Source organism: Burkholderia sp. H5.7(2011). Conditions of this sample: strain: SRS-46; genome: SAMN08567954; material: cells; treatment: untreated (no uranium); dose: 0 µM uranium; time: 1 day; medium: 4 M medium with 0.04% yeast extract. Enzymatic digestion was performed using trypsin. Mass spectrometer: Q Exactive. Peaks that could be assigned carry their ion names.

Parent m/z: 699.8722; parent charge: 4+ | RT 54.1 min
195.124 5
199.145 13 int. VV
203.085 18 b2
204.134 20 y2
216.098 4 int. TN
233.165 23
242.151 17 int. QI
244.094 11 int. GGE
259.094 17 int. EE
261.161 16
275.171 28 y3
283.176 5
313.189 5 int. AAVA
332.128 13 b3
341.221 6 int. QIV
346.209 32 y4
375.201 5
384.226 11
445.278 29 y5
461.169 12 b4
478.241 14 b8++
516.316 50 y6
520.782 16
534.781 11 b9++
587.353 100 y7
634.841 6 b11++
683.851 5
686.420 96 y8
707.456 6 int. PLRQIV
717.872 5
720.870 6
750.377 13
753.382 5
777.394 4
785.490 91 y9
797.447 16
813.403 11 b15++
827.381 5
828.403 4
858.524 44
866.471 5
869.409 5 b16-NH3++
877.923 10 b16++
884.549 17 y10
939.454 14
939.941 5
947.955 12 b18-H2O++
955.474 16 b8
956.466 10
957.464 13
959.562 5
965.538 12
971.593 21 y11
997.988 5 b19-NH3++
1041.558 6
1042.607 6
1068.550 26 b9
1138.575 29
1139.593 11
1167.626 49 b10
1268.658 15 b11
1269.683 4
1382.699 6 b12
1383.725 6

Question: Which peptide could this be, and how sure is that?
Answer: AMEEPLRQIVTNGGEEASVVVAAVAAGK - very high

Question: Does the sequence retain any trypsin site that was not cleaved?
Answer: Yes; the enzyme missed 1, after R7.

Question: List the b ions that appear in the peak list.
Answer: b2, b3, b4, b8, b9, b10, b11, b12, b15 and b16.